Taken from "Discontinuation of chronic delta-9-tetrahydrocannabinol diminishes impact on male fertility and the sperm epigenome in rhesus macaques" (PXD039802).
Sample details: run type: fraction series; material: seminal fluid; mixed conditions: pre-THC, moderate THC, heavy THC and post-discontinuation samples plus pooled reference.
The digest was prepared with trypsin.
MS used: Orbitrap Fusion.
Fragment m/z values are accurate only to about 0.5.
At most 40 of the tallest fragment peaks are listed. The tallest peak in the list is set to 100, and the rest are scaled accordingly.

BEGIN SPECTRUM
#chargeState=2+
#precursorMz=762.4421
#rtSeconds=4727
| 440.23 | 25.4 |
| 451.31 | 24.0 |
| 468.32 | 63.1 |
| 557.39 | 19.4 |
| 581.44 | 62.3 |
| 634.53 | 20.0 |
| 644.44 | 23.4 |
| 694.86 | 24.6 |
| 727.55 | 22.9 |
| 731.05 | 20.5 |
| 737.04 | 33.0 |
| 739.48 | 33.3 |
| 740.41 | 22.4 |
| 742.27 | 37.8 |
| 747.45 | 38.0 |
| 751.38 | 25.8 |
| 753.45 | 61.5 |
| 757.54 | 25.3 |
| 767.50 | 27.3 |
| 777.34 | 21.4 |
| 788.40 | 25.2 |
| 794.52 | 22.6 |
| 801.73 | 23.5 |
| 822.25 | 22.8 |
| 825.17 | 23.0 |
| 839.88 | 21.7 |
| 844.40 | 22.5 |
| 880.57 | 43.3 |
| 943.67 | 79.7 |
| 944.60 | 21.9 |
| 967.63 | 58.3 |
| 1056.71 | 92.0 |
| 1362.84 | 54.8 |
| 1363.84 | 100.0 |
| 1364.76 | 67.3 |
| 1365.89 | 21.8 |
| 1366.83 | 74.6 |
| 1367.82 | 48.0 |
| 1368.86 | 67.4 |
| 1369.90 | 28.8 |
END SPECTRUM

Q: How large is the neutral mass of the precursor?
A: 1522.870 Da, from (m/z − 1.00728) × 2.

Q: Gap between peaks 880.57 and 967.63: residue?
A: A difference of 87.06 is observed; it matches serine (S), residue mass 87.03.

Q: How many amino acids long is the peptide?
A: Residue count: 11.

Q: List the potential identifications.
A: (tmtpro)-YIGEISPTALR - 0.99

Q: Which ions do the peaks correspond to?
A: y10 1056.71, y9 943.67, b1 468.32, b2 581.44, precursor-18^2 753.45, b6 967.63, b5 880.57, b4 767.50, a1 440.23, y7 757.54, y6 644.44, y9 M+1 944.60, y5 557.39